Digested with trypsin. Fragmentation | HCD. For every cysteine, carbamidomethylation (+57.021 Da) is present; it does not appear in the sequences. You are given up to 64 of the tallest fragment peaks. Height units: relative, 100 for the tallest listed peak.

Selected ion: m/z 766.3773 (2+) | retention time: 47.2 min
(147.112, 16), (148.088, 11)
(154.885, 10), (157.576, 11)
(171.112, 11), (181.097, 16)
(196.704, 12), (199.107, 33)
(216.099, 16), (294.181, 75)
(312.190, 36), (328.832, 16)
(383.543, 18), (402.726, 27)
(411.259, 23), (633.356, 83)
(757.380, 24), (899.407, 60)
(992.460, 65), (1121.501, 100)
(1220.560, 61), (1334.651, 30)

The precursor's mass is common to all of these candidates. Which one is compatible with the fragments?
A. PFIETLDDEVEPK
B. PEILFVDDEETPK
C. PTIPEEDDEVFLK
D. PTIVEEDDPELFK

It's D: PTIVEEDDPELFK. Matches among the b and y ions: 1 for A, 1 for B, 4 for C and 10 for D.

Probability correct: 0.99
Peak labels: 147.112 is y1, 294.181 is y2, 633.356 is y5, 992.460 is y8, 1121.501 is y9, 1220.560 is y10, 199.107 is b2, 312.190 is b3, 411.259 is b4, 899.407 is b8, 181.097 is b2-H2O, 171.112 is a2, 757.380 is p-H2O++